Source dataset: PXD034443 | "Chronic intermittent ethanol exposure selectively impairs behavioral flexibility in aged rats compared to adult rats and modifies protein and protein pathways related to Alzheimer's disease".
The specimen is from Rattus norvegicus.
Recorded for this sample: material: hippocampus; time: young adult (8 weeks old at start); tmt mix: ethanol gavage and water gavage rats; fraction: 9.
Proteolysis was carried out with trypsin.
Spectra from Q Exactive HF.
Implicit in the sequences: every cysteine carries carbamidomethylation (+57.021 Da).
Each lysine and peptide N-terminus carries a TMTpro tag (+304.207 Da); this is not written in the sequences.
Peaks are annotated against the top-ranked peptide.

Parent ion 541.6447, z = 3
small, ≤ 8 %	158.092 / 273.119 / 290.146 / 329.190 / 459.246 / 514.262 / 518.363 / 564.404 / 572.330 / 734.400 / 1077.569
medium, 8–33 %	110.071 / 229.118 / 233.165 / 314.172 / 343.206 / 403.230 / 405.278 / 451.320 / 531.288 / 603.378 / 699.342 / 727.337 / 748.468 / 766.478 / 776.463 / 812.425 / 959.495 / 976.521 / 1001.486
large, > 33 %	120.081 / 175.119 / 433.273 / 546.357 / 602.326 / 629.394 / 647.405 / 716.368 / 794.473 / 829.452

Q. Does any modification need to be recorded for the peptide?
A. No reportable modification.

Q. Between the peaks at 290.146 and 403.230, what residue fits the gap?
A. gap=113.084; residue=leucine or isoleucine (L/I); residue mass=113.084

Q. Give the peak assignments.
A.
- y1, 175.119
- y2, 290.146
- y3, 403.230
- y4, 531.288
- y5, 602.326
- y6, 716.368
- y7, 829.452
- y8, 976.521
- y9, 1077.569
- b1, 433.273
- b2, 546.357
- b3, 647.405
- b4, 794.473
- y1-NH3, 158.092
- y2-NH3, 273.119
- y4-NH3, 514.262
- y6-NH3, 699.342
- y7-NH3, 812.425
- y8-NH3, 959.495
- b3-H2O, 629.394
- b4-H2O, 776.463
- a1, 405.278
- a2, 518.363
- a4, 766.478
- ID internal, 229.118
- immonium F, 120.081

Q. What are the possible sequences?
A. QITFLNAQIDR
Est. probability: 0.99

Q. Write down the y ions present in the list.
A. y1, y2, y3, y4, y5, y6, y7, y8 and y9.

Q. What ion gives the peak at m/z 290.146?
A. The ion at m/z 290.146 is y2, corresponding to the last 2 residues (DR), charge 1+.